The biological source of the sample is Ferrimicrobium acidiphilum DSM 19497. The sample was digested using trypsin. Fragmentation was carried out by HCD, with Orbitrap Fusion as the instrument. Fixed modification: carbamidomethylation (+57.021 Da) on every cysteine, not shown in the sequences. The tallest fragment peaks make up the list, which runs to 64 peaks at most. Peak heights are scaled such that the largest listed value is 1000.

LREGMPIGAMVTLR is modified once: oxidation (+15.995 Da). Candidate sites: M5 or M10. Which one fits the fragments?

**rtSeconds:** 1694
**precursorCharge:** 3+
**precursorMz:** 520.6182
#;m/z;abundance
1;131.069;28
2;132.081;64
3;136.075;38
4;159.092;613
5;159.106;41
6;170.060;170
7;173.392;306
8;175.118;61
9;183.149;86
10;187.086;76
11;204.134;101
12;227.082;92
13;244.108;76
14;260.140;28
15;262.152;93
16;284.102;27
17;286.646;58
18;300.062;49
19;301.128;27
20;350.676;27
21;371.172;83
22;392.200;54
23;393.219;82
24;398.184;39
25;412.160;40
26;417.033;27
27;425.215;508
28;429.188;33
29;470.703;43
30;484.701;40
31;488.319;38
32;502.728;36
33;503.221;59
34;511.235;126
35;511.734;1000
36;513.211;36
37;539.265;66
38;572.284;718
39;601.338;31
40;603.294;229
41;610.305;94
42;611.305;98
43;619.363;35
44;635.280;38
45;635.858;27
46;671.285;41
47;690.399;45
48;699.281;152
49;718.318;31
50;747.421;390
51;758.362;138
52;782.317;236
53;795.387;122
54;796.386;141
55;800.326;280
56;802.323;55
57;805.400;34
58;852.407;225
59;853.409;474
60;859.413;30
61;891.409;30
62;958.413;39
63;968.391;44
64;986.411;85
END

The site that agrees with b5 at 603.294, y6 at 690.399 and y7 at 747.421 is M5 and not M10. Assigned site M5: LREGM(ox)PIGAMVTLR.

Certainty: almost certain, 99%
Peak labels: [(747.421, "y7"), (603.294, "b5"), (175.118, "y1"), (690.399, "y6"), (488.319, "y4"), (619.363, "y5"), (350.676, "b6(2+)")]